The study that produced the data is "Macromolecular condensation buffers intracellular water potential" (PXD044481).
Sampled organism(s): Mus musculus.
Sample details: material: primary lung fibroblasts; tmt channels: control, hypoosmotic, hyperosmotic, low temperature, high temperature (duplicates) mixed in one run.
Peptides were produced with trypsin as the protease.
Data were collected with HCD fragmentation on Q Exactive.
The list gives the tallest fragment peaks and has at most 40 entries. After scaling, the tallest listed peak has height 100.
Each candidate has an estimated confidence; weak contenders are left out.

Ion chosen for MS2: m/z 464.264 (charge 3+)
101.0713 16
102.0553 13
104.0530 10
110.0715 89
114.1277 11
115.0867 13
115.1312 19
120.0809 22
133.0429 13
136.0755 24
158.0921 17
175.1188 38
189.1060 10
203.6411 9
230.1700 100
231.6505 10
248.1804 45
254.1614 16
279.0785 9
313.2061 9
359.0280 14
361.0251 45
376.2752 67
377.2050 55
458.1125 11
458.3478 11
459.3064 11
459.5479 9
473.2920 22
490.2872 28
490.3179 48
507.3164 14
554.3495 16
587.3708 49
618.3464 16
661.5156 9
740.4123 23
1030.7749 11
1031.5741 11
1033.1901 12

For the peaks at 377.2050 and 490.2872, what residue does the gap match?
Measured gap 113.0822 versus residue mass 113.0841: a match to leucine or isoleucine (L/I).

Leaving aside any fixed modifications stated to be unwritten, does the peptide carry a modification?
Yes, specifically a TMT 6/10/11-plex tag on the N-terminus, oxidation on M1 and a TMT 6/10/11-plex tag on K8.

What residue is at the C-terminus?
K, lysine.

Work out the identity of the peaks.
imm. Q	101.0713
imm. M	104.0530
tag ion	230.1700
y(1)	376.2752
b(1)	377.2050
y(2)-NH3	473.2920
b(2)	490.2872
y(2)	490.3179
b(3)-CH4SO	554.3495
y(3)	587.3708
b(3)	618.3464
b(5)-CH4SO	740.4123

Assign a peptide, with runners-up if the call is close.
- (+229.16)-M(+15.99)LQADPNK(+229.16) - very high

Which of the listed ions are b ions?
b1, b2 and b3.

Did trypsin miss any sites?
Missed cleavages: none.

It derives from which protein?
RNA-splicing ligase RtcB homolog (Rtcb, Q99LF4), residues 199 to 206.

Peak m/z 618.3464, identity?
The peak at m/z 618.3464 is the ion b(3), which here means the first 3 residues (MLQ), charge 1+.